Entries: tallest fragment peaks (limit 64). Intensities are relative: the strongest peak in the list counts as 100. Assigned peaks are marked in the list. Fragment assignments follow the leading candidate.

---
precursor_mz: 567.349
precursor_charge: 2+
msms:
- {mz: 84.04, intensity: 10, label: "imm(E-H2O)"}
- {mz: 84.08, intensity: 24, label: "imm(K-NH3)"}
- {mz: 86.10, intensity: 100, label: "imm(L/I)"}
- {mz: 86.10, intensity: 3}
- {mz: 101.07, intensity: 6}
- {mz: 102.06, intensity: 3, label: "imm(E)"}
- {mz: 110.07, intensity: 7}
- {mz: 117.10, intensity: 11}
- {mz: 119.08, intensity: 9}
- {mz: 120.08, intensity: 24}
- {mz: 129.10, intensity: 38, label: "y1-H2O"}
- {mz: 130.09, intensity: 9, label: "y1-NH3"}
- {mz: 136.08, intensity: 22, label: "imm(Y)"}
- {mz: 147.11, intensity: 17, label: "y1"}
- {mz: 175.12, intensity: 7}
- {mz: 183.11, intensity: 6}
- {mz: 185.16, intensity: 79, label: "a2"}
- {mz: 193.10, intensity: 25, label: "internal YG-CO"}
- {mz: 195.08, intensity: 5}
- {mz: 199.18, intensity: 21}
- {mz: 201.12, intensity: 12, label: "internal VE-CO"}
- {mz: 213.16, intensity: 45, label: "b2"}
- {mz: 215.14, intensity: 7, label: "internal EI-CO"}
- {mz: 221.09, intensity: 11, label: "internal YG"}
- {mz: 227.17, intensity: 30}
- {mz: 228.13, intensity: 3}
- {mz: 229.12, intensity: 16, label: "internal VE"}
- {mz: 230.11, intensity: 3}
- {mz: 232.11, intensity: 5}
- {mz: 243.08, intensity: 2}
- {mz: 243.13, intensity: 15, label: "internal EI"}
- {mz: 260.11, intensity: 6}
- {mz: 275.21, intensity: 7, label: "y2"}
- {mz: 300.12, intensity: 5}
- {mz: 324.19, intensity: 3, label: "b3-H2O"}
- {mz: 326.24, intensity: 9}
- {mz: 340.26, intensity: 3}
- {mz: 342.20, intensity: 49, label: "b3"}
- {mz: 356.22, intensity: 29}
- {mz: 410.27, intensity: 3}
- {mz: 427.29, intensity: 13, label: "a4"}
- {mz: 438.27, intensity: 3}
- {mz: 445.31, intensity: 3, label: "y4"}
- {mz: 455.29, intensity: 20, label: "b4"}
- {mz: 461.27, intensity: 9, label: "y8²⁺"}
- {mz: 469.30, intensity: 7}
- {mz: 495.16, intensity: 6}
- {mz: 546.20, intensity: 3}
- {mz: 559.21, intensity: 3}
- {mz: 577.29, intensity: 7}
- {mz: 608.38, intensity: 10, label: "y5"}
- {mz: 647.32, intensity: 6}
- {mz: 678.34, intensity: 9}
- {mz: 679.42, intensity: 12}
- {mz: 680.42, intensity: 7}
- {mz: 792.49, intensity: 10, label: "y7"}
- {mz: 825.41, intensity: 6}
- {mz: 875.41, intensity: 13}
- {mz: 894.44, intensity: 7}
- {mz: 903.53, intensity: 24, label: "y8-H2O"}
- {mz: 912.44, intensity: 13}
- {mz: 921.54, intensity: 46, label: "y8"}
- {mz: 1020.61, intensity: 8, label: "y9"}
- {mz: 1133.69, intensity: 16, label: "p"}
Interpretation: LVEIAYGLKK, probability 0.99
Modified residues: none
Molecular formula: C54H92N12O14
Theoretical neutral mass: 1132.6856 Da
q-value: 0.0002
Protein: Elongation factor 1-delta (NEMVEDRAFT_v1g219557, A7SYL3)
Observed mass: 1132.683 Da
Residues whose order the peaks leave open: G7-L8

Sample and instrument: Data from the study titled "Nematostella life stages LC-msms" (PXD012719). Sample organism: Nematostella vectensis. Protein digestion was performed with trypsin. These spectra were measured on Q Exactive. Fragment m/z values are singly charged equivalents where a charge could be assigned, and as recorded otherwise.